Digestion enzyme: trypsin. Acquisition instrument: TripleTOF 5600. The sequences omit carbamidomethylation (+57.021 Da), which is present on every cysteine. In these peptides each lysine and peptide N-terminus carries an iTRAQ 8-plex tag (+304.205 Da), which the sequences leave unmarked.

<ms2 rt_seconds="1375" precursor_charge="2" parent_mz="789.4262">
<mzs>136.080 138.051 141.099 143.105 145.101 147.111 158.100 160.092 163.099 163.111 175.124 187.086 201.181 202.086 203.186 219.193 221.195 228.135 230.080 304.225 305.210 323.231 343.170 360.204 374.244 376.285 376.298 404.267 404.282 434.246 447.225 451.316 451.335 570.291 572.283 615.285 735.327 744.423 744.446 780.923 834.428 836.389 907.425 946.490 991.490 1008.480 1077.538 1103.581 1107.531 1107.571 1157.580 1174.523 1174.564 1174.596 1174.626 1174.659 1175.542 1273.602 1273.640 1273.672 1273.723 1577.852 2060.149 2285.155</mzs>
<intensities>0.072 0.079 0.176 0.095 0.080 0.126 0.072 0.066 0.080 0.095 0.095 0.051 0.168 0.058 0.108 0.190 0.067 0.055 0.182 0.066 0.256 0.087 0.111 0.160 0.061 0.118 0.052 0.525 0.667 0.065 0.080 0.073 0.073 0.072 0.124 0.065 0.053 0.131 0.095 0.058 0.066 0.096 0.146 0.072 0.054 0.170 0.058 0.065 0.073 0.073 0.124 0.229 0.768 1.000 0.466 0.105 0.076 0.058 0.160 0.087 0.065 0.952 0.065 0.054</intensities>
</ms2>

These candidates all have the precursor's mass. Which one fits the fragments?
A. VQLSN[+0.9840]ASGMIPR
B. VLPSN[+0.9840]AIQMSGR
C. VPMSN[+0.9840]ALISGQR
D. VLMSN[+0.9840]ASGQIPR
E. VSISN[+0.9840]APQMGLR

Best fit: C
b and y ions matched in the spectrum: 2 for A, 2 for B, 8 for C, 2 for D and 2 for E.

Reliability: 95%
Identified fragments: [(360.204, "y3"), (447.225, "y4"), (744.446, "y7"), (946.490, "y9"), (1077.538, "y10"), (1174.596, "y11"), (404.282, "b1"), (834.428, "b5"), (343.170, "y3-NH3"), (1157.580, "y11-NH3"), (376.285, "a1"), (780.923, "p-NH3^2"), (615.285, "int. PMSN[+0.9840]AL")]